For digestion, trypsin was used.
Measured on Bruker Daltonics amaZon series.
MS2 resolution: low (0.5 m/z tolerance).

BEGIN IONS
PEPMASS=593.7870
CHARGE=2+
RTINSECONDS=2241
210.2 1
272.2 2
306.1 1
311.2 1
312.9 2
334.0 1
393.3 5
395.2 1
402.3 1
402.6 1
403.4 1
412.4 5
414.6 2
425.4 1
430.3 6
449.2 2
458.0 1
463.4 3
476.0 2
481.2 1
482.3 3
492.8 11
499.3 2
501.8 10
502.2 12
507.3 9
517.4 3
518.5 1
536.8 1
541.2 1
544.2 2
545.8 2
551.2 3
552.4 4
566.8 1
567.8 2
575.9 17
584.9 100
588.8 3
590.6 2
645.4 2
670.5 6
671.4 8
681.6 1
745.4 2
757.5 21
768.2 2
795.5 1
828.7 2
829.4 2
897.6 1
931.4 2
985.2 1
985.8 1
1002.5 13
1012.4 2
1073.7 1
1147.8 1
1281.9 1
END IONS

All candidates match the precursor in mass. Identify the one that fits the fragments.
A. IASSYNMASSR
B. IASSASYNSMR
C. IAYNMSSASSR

The answer is IASSASYNSMR, option B. Matched ions (b and y): 10 for A, 16 for B and 6 for C.

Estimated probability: 99%
What each peak is: 584.9 = precursor-H2O^2, 757.5 = y6, 1002.5 = y9, 492.8 = y9-H2O^2, 501.8 = y9^2, 507.3 = y4, 430.3 = b5, 670.5 = y5, 412.4 = b5-H2O, 393.3 = y3, 517.4 = b6, 449.2 = y8-H2O^2, 272.2 = b3